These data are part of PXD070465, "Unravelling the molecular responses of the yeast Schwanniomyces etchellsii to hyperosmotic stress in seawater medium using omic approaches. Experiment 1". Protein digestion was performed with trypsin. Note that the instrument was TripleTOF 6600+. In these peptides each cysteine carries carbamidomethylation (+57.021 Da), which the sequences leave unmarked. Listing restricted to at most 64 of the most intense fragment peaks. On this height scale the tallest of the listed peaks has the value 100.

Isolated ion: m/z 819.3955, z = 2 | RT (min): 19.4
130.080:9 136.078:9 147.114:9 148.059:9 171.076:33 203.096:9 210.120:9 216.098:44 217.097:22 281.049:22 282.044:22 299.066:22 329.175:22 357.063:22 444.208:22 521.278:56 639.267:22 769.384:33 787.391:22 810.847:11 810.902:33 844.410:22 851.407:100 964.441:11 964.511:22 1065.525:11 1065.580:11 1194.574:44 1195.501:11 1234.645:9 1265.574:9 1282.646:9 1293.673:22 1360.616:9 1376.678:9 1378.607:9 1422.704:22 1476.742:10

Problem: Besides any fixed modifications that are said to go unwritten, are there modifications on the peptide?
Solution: No, none.

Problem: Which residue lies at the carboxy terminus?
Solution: K, lysine.

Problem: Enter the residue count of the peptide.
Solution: 14 amino acid residues.

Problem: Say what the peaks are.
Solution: immonium Y 136.078 | y1 147.114 | b2 216.098 | b4 444.208 | y4 521.278 | b7-H2O 769.384 | b7 787.391 | precursor-NH3++ 810.902 | b8 844.410 | y7 851.407 | y8 964.511 | y9 1065.525 | y10 1194.574 | y11 1293.673 | b12-NH3 1360.616 | y12 1422.704

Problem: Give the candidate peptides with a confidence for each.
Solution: NTEVETIGLCPYNK - 99%

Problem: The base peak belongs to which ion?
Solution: mz=851.407; ion=y7; description=the last 7 residues (GLCPYNK), charge 1+

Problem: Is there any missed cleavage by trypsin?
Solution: No site was missed.

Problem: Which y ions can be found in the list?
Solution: y1, y4, y7, y8, y9, y10, y11 and y12.